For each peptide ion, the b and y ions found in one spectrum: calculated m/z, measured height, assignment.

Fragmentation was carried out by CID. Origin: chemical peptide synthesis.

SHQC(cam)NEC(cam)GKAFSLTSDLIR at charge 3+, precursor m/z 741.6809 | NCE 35
225.098	14	b2+
288.203	2	y2+
353.157	8	b3+
401.287	12	y3+
409.243	2	y7++
452.759	2	y8++
458.655	2	b7++
487.166	2	b8++
513.187	8	b4+
516.314	7	y4+
526.293	3	y9++
551.214	13	b9++
586.732	33	b10++
603.346	22	y5+
625.859	4	y11++
627.230	6	b5+
654.370	10	y12++
660.266	13	b11++
703.782	15	b12++
704.394	48	y6+
734.385	13	y13++
756.273	10	b6+
760.324	18	b13++
798.906	4	y14++
810.848	4	b14++
817.478	19	y7+
854.364	3	b15++
855.928	6	y15++
904.510	50	y8+
911.878	16	b16++
916.304	10	b7+
935.943	44	y16++
968.420	9	b17++
973.325	9	b8+
999.972	100	y17++
1024.962	6	b18++
1051.578	29	y9+
1068.502	2	y18++
1101.420	6	b9+
1122.615	23	y10+
1172.457	3	b10+
1319.526	1	b11+
1467.762	2	y13+

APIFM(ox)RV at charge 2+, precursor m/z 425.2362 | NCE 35
169.097	13	b2+
274.187	3	y2+
282.181	9	b3+
341.191	25	y5++
366.697	10	b6++
389.718	100	y6++
421.223	3	y3+
568.291	49	y4+
576.285	2	b5+
681.375	34	y5+
778.428	2	y6+

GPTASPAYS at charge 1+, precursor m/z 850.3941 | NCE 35
269.113	8	y2+
414.198	14	b5+
437.203	89	y4+
511.251	1	b6+
524.235	25	y5+
582.288	17	b7+
595.272	5	y6+
696.320	3	y7+
745.352	100	b8+
793.373	5	y8+

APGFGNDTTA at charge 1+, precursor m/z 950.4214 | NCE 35
373.187	10	b4+
430.208	2	b5+
544.251	14	b6+
578.242	14	y6+
659.278	90	b7+
725.310	53	y7+
760.326	36	b8+
782.332	73	y8+
861.374	77	b9+
879.384	100	y9+

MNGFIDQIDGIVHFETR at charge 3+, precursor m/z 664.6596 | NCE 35
246.091	6	b2+
276.167	8	y2+
276.642	1	y4++
303.112	4	b3+
345.172	4	y5++
394.706	3	y6++
405.209	17	y3+
450.181	4	b4+
451.248	3	y7++
479.759	15	y8++
537.272	10	y9++
552.278	5	y4+
563.265	4	b5+
593.814	5	y10++
657.844	3	y11++
689.337	5	y5+
715.357	84	y12++
720.851	1	b13++
771.899	100	y13++
788.405	5	y6+
845.433	33	y14++
858.906	4	b15++
873.944	84	y15++
930.966	33	y16++
958.510	3	y8+
1034.461	2	b9+
1073.537	2	y9+
1186.621	1	y10+

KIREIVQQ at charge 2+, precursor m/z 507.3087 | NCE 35
147.076	11	y1+
275.135	16	y2+
370.245	15	b6++
374.203	11	y3+
398.287	11	b3+
434.274	69	b7++
443.261	22	y7++
487.287	4	y4+
527.330	7	b4+
616.330	2	y5+
640.414	31	b5+
739.482	96	b6+
772.431	18	y6+
867.541	100	b7+
885.515	18	y7+

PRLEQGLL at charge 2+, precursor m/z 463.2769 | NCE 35
132.102	2	y1+
245.186	5	y2+
248.648	3	b4++
254.161	8	b2+
302.207	3	y3+
312.677	7	b5++
341.188	9	b6++
367.245	6	b3+
397.730	100	b7++
430.266	6	y4+
496.288	19	b4+
624.346	20	b5+
672.393	3	y6+
681.368	34	b6+
794.452	51	b7+

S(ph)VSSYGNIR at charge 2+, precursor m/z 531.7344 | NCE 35
175.119	10	y1+
267.074	46	b2+
288.203	13	y2+
311.669	1	y5++
354.106	23	b3+
355.185	3	y6++
398.701	6	y7++
402.246	8	y3+
441.138	7	b4+
448.235	4	y8++
459.267	80	y4+
604.201	12	b5+
622.331	43	y5+
661.223	2	b6+
709.363	44	y6+
775.266	6	b7+
796.395	100	y7+
888.350	6	b8+

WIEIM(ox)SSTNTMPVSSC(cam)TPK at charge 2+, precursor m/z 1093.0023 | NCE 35
429.213	4	b3+
505.244	3	y4+
542.297	3	b4+
592.276	6	y5+
679.308	18	y6+
689.333	4	b5+
776.365	2	b6+
778.376	2	y7+
822.357	3	y15++
863.397	3	b7+
875.429	100	y8+
878.899	4	y16++
943.421	4	y17++
964.444	1	b8+
1006.470	19	y9+
1078.487	3	b9+
1107.517	10	y10+
1179.535	6	b10+
1221.560	10	y11+
1310.576	20	b11+
1322.608	9	y12+
1409.640	9	y13+
1496.672	16	y14+
1506.697	4	b13+
1593.729	2	b14+
1643.707	9	y15+
1756.791	3	y16+
1941.839	2	b17+

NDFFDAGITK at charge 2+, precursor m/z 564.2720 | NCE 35
230.077	27	b2+
248.160	11	y2+
361.245	3	y3+
376.203	1	y7++
377.146	64	b3+
418.266	9	y4+
449.737	5	y8++
489.303	15	y5+
507.251	5	y9++
524.214	13	b4+
604.330	40	y6+
639.241	6	b5+
710.278	3	b6+
751.398	100	y7+
767.299	2	b7+
880.384	10	b8+
898.467	80	y8+
981.431	4	b9+
1013.494	2	y9+